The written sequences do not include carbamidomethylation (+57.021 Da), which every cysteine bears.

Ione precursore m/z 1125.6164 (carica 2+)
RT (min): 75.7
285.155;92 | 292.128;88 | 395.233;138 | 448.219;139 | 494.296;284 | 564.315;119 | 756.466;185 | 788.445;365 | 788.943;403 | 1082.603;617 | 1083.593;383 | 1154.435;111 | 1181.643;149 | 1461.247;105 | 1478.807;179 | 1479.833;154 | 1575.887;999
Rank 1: VGINYQPPTVVPGGDLAK[Acetyl]VQR (90%)
Error: +0.6 ppm
Explained intensity: 78%
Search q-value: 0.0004
Identified fragments: 756.466 (y6); 1082.603 (y10); 1181.643 (y11); 1478.807 (y14); 1575.887 (y15); 788.445 (y15++); 285.155 (internal GIN); 292.128 (internal YQ); 448.219 (internal GINY); 494.296 (internal PPTVV); 788.943 (y15++ iso1)

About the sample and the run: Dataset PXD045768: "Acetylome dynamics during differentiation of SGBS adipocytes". This sample is of Homo sapiens origin. The sample was digested using trypsin. Mass spectrometer: Q Exactive HF.